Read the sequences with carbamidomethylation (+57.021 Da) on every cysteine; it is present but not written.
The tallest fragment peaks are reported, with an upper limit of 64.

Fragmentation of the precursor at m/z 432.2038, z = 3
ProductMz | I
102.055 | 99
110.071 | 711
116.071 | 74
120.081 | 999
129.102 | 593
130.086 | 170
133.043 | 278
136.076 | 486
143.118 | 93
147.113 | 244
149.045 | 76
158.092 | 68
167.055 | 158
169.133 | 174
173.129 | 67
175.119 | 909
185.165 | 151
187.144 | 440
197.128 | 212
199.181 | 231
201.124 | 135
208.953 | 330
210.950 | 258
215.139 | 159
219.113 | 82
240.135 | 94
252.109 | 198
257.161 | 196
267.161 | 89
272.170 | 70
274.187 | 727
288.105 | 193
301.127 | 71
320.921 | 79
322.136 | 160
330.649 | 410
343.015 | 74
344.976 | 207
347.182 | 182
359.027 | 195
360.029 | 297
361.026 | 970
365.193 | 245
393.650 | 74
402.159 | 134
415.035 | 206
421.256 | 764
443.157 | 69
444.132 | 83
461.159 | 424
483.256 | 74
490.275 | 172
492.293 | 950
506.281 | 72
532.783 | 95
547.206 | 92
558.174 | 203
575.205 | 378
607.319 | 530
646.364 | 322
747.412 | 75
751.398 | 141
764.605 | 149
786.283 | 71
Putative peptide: CYHNLDAFVR
Confidence in the match: 99%
Other possibilities: nothing close
PTMs: only the fixed ones | Chemical formula: C57H83N17O16S | Mass error: -2.2 ppm | Backbone bonds with an ion: 7 of 9 | Organism: Mus musculus | Order not shown by the fragments: C1-H3
Fragment ions: immonium H = 110.071; immonium F = 120.081; a1 = 133.043; immonium Y = 136.076; y1-NH3 = 158.092; y1 = 175.119; internal AF = 219.113; internal HN = 252.109; y2-NH3 = 257.161; y2 = 274.187; b4^2 = 288.105; internal YH = 301.127; internal HNL = 365.193; b6-NH3^2 = 393.650; b6^2 = 402.159; y3 = 421.256; b3 = 461.159; y4 = 492.293; a4 = 547.206; b4-NH3 = 558.174; b4 = 575.205; y5 = 607.319; b6-NH3 = 786.283

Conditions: Sampled organism(s): Mus musculus. Sample details: strain: E14 embryonic stem cells; material: nuclear extract; genotype: endogenous N-terminal FLAG-HA-tagged Kat6b; treatment: FLAG affinity purification, bait KAT6B; extract: anti-FLAG pull-down eluate, in-gel trypsin digest. Digest: trypsin. Instrument: Orbitrap Fusion Lumos, HCD.